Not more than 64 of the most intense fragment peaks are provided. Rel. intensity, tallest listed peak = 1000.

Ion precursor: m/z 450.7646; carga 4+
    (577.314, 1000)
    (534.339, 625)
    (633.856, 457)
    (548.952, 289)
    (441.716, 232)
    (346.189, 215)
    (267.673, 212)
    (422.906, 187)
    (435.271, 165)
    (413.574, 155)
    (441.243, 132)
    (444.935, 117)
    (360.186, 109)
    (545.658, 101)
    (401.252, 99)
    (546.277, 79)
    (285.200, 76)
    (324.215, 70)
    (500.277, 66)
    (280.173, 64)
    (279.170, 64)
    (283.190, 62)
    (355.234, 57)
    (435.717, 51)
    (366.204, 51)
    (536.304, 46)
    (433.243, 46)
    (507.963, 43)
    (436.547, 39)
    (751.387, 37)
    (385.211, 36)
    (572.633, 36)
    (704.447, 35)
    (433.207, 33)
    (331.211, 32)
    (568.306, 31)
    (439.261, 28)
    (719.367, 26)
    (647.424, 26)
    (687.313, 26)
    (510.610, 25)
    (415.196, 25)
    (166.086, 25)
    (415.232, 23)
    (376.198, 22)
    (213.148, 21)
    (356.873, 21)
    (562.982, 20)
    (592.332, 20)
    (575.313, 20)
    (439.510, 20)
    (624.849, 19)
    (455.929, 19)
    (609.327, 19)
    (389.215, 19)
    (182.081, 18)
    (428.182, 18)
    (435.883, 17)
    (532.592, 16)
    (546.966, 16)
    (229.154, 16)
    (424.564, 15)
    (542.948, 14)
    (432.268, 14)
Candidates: {"INTAKKDEVPGIVRLF": 0.60, "AERLLVLEGDGLVRLF": 0.40}
The fragments do not clearly separate these candidates.
Measured neutral mass: 1799.029 Da
Fragment ions (top candidate):
m/z 166.086: y1
m/z 267.673: y4++
m/z 279.170: y2
m/z 324.215: y5++
m/z 366.204: b10+++
m/z 385.211: b11+++
m/z 401.252: y7++
m/z 415.232: internal NTAK
m/z 422.906: b12+++
m/z 435.271: y3
m/z 455.929: b13+++
m/z 500.277: b9++
m/z 507.963: b14+++
m/z 534.339: y4
m/z 545.658: b15+++
m/z 568.306: b11-H2O++
m/z 577.314: b11++
m/z 624.849: b12-H2O++
m/z 633.856: b12++
m/z 647.424: y5
m/z 704.447: y6

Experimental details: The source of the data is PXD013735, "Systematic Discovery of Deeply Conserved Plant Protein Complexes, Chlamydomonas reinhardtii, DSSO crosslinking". Sampled organism(s): Chlamydomonas reinhardtii. Cleaved with chymotrypsin. Fragmentation by CID; spectra measured on Orbitrap Fusion Lumos.